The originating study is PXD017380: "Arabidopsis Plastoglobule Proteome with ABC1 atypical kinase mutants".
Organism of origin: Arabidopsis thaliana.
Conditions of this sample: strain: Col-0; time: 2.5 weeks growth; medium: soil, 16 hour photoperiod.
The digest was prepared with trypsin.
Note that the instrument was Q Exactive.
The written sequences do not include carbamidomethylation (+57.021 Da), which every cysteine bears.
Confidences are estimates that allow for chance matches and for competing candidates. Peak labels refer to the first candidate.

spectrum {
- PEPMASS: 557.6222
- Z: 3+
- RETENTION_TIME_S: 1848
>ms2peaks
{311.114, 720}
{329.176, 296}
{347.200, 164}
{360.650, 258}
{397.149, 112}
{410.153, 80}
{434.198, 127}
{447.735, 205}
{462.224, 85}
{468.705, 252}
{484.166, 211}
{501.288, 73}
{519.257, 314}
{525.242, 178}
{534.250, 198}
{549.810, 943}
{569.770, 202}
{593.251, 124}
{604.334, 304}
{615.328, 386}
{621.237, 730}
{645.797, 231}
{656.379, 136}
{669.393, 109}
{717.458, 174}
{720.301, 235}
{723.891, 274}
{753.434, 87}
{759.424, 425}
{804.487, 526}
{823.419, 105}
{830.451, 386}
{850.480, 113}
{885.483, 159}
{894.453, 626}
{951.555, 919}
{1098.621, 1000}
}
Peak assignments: {"360.65": "b7²⁺", "397.15": "internal HGSD", "434.20": "b8²⁺", "468.71": "b9-H2O²⁺", "525.24": "b10-H2O²⁺", "534.25": "b10²⁺", "569.77": "b11²⁺", "621.24": "b6", "717.46": "y7", "720.30": "b7", "723.89": "y14²⁺", "804.49": "y8", "951.56": "y9"}
Candidate: SHGSDHVFSLASTVVK
Certainty: good
Lower-ranked matches: none
Modifications: none
Formula: C73H115N21O24
Calculated monoisotopic mass: 1669.8424 Da
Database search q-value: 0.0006
Measured neutral mass: 1669.845 Da